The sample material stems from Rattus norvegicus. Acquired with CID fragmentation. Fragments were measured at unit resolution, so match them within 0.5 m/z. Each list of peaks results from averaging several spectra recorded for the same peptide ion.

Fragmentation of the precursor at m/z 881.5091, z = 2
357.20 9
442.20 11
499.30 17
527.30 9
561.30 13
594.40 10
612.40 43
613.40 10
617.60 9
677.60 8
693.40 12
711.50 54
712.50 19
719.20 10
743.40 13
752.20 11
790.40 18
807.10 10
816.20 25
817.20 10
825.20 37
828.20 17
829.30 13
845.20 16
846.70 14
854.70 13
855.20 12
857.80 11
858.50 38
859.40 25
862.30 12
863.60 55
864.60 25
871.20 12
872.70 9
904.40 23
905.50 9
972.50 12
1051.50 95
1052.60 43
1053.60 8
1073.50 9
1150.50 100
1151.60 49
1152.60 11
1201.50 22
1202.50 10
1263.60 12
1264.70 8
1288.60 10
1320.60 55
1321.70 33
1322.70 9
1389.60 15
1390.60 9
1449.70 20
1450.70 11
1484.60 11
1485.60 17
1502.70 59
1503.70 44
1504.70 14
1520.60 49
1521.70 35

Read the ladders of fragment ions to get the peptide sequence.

Since the precursor at m/z 881.5091 has charge 2+, its neutral mass is 1761.004 Da.

y series read C-terminus first; origin at water plus a proton (19.018):
y? 561.30: +542.28 = an unassigned stretch
y? 790.40: +229.10 = a gap consistent with D + N, or K/Q + T
y? 904.40: +114.00 = N
y? 1051.50: +147.10 = F
y? 1150.50: +99.00 = V
y? 1263.60: +113.10 = L/I
y? 1320.60: +57.00 = G
y? 1449.70: +129.10 = E
y? 1520.60: +70.90 = A
Difference between MH+ and the last y ion: 241.41 = a gap consistent with K/Q + L/I

The b series goes from the N-terminus, and its starting value is a proton (1.007):
b? 442.20: +441.19 = an unassigned stretch
b? 499.30: +57.10 = G
b? 612.40: +113.10 = L/I
b? 711.50: +99.10 = V
b? 858.50: +147.00 = F
b? 972.50: +114.00 = N
b? 1073.50: +101.00 = T
b? 1201.50: +128.00 = K/Q
b? 1288.60: +87.10 = S
b? 1389.60: +101.00 = T
b? 1502.70: +113.10 = L/I
What is left from the last b ion to MH+ less water: 241.30 = a gap consistent with K/Q + L/I

These singly charged ions give only part of the sequence: <gap 241.41>AEGLVFNT(K/Q)STL<gap 241.30>. L = Leu or Ile.

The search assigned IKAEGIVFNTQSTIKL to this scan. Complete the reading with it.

IK weighs 241.179, for the gap of 241.41.
KL weighs 241.179, for the gap of 241.30.
Calculated mass 1761.004 Da; observed 1761.004 Da.

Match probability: 0.99
Peak assignments:
- b4, 442.20
- b5, 499.30
- y5, 561.30
- b6-H2O, 594.40
- b6, 612.40
- b6 M+1, 613.40
- b7-H2O, 693.40
- b7, 711.50
- b7 M+1, 712.50
- y7, 790.40
- y15++, 825.20
- b8, 858.50
- b8 M+1, 859.40
- precursor-H2O++, 872.70
- y8, 904.40
- y8 M+1, 905.50
- b9, 972.50
- y9, 1051.50
- y9 M+1, 1052.60
- b10, 1073.50
- y10, 1150.50
- y10 M+1, 1151.60
- b11, 1201.50
- b11 M+1, 1202.50
- y11, 1263.60
- y11 M+1, 1264.70
- b12, 1288.60
- y12, 1320.60
- y12 M+1, 1321.70
- b13, 1389.60
- b13 M+1, 1390.60
- y13, 1449.70
- y13 M+1, 1450.70
- b14-H2O, 1484.60
- b14-NH3, 1485.60
- b14, 1502.70
- b14 M+1, 1503.70
- y14, 1520.60
- y14 M+1, 1521.70